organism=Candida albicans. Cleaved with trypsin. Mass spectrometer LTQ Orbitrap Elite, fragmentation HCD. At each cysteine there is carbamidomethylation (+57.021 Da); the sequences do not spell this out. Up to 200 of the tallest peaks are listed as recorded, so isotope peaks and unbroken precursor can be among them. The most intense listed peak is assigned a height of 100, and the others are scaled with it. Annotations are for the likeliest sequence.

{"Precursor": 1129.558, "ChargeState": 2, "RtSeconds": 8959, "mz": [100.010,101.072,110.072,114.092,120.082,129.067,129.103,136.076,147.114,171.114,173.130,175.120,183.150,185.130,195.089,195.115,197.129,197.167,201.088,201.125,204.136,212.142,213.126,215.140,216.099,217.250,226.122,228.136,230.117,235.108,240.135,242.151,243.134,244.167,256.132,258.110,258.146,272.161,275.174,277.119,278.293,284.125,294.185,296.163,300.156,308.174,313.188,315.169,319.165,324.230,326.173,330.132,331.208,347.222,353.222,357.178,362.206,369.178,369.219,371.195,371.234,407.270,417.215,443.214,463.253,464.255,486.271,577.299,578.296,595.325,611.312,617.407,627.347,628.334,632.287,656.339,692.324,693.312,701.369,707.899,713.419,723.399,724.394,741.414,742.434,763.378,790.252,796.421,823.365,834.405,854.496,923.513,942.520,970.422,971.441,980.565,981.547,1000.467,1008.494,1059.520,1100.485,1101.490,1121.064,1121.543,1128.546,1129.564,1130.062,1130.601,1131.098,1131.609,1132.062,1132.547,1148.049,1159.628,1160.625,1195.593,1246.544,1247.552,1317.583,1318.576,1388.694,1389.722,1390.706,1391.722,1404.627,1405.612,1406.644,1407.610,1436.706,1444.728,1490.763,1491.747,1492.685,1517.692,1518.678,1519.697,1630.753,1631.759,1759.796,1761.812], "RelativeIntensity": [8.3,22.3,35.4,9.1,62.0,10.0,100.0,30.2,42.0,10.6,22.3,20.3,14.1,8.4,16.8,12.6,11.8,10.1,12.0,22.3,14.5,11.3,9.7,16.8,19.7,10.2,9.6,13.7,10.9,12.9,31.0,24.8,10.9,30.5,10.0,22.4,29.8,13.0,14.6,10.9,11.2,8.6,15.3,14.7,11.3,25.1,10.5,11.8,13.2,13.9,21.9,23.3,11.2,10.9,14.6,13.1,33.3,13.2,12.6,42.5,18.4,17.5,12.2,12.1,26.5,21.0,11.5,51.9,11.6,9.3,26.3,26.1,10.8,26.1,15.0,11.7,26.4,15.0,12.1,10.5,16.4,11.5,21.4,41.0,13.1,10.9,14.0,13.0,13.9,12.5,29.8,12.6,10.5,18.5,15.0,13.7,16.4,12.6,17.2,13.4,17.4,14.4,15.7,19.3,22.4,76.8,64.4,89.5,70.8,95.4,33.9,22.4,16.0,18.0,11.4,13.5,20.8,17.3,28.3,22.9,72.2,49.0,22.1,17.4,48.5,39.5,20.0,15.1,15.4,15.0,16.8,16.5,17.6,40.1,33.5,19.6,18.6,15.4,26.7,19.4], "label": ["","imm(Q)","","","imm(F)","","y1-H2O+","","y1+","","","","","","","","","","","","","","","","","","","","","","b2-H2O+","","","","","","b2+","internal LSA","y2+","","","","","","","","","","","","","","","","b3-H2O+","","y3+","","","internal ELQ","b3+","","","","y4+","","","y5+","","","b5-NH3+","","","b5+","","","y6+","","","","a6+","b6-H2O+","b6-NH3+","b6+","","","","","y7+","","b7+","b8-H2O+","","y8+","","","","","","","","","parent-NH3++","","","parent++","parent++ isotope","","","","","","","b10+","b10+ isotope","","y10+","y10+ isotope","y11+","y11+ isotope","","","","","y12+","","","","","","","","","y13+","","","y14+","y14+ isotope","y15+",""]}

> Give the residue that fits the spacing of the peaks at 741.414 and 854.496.
Gap of 113.082 observed, consistent with residue mass 113.084 for leucine or isoleucine (L/I).

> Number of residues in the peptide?
19 residues long.

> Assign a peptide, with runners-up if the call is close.
* KELQEILSAFEFMDNTSQK 99%

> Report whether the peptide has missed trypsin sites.
Cleavage was missed after K1, for a total of 1.

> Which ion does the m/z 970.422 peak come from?
m/z 970.422, ion y8+, the last 8 residues (FMDNTSQK), charge 1+.

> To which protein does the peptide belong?
D-2-hydroxyglutarate dehydrogenase, mitochondrial (AIP2, A0A1D8PJK5), residues 298 to 316.